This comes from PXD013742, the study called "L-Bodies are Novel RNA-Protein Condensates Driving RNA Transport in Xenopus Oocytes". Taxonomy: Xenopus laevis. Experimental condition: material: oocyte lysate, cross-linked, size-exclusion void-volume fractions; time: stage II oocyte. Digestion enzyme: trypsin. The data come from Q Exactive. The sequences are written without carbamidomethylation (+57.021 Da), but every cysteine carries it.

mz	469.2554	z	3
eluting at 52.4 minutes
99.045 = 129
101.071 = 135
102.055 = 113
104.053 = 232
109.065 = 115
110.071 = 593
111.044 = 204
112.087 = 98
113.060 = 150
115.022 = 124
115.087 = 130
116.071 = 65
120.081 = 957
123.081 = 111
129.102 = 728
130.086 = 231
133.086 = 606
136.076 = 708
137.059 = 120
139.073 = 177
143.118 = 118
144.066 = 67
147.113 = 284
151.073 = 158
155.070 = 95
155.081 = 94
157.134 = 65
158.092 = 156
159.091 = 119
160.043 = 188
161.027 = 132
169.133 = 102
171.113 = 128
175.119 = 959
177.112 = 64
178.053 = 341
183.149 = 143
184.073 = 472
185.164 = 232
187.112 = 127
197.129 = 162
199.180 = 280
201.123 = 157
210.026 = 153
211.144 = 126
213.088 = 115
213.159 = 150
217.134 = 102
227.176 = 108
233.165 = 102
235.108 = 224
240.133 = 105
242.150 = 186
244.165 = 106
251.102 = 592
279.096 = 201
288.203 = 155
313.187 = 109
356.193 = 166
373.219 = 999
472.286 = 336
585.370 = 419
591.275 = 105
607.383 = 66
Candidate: DYIQAMVIVPTR
Reliability: confident
Elemental formula: C63H104N16O18S | Monoisotopic mass: 1404.7435 Da | Mass error: +0.6 ppm | Bonds covered: 6 of 11 | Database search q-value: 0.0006 | Protein: RNA helicase (ddx6.S, A0A310UBP8) | Observed mass: 1404.744 Da | Order taken from the database: D1-Y2, I3-A5, M6-V7, P10-T11
Ion assignments:
175.119 → y1
373.219 → y3
187.112 → y3^2+
472.286 → y4
585.370 → y5
279.096 → b2
591.275 → b5
158.092 → y1-NH3
356.193 → y3-NH3
251.102 → a2
313.187 → int. IQA
101.071 → imm. Q
104.053 → imm. M
112.087 → imm. R-NH3
136.076 → imm. Y